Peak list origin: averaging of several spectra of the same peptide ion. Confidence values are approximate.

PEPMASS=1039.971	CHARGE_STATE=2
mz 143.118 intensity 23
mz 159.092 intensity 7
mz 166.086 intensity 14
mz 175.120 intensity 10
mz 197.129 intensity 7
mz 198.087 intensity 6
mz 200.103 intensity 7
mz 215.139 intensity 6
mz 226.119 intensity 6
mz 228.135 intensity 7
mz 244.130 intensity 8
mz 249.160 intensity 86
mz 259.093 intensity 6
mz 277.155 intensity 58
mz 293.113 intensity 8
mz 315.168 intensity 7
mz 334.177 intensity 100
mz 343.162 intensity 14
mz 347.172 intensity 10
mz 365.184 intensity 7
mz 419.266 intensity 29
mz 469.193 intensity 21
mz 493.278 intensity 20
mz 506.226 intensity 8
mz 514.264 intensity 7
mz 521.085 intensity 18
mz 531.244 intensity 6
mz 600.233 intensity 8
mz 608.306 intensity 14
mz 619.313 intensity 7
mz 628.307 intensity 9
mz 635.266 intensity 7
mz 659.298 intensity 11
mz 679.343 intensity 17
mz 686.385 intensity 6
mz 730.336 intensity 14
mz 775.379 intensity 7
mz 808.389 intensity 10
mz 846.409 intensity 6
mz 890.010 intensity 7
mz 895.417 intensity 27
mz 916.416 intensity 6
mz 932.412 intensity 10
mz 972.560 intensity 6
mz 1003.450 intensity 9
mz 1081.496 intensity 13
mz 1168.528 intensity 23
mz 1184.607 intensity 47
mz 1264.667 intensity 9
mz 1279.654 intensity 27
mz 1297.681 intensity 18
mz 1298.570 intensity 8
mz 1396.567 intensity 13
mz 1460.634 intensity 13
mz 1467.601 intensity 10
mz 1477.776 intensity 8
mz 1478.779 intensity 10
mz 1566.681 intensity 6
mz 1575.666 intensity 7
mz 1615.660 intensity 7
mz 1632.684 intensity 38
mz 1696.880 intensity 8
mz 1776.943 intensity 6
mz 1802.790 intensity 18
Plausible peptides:
- YLGIGDYESWSEADKQAF (confidence 99%)
Mods: none
Molecular formula: C95H131N21O32
Intensity explained: 56%
From protein: Phosphoenolpyruvate carboxylase (ppc, P00864)
Location: 412-429
Organism: Escherichia coli
Residues the ladder does not order: Y1-L2, Y7-E8, Q16-A17
Fragment annotation: 159.092 -> imm. W, 166.086 -> y1, 200.103 -> int QA, 228.135 -> int GIG, 244.130 -> int DK, 249.160 -> a2, 277.155 -> b2, 293.113 -> int YE, 315.168 -> int ADK, 334.177 -> b3, 343.162 -> int GIGD, 347.172 -> y3-H2O, 365.184 -> y3, 493.278 -> y4, 608.306 -> y5, 619.313 -> b6, 679.343 -> y6, 808.389 -> y7, 895.417 -> y8, 1081.496 -> y9, 1168.528 -> y10, 1460.634 -> y12, 1575.666 -> y13, 1615.660 -> y14-NH3, 1632.684 -> y14, 1802.790 -> y16

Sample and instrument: Sample species: Escherichia coli. Fragmented using HCD.